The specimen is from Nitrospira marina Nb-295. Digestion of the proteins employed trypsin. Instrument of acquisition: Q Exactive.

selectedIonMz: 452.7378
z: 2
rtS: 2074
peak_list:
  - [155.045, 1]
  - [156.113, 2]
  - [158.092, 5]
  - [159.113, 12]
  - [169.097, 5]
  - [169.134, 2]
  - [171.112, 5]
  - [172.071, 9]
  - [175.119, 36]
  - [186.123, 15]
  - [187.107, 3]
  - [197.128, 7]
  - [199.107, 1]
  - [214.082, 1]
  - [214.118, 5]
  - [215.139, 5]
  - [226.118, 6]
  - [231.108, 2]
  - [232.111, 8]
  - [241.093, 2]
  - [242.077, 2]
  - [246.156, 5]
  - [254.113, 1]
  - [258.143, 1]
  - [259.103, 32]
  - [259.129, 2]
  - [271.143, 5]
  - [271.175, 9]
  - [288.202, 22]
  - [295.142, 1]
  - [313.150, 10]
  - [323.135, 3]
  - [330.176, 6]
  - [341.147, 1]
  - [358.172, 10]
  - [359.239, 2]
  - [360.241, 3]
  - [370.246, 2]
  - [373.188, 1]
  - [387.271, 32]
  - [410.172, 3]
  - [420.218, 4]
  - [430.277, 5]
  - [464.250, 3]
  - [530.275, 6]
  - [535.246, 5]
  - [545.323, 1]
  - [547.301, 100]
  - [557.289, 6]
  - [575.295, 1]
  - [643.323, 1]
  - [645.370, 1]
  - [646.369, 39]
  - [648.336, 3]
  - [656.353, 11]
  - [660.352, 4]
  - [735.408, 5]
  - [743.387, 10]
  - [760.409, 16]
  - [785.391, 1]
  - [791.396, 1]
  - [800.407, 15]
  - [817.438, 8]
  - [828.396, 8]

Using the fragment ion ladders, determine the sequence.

The precursor appears at m/z 452.7378 with charge 2+; its neutral mass is 903.461 Da.

y ions read from the C-terminal end; the starting point is water plus a proton (19.018):
y1 175.119: +156.101 = R
y2 288.202: +113.083 = L/I
y3 387.271: +99.069 = V
y4 547.301: +160.030 = C(+57.02)
y5 646.369: +99.068 = V
y6 760.409: +114.040 = N
y7 817.438: +57.029 = G
The whole peptide (MH+) lies 87.03 above the last y ion, matching S

The b ions, taken from the N-terminus, build up from a proton (1.007):
b? 259.103: +258.096 = a gap consistent with E + E
b? 358.172: +99.069 = V

Calculated mass 903.460 Da; matched peptide SGNVC[Carbamidomethyl]VLR. The ladders do not distinguish L from I.

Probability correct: 99%
Ion assignments:
m/z 175.119: y_1
m/z 288.202: y_2
m/z 387.271: y_3
m/z 547.301: y_4
m/z 646.369: y_5
m/z 760.409: y_6
m/z 817.438: y_7
m/z 259.103: b_3
m/z 358.172: b_4
m/z 158.092: y_1-NH3
m/z 271.175: y_2-NH3
m/z 370.246: y_3-NH3
m/z 530.275: y_4-NH3
m/z 743.387: y_6-NH3
m/z 800.407: y_7-NH3
m/z 241.093: b_3-H2O
m/z 242.077: b_3-NH3
m/z 341.147: b_4-NH3
m/z 231.108: a_3
m/z 330.176: a_4
m/z 172.071: internal GN
m/z 186.123: internal NV-CO
m/z 214.118: internal NV
m/z 373.188: internal C[Carbamidomethyl]VL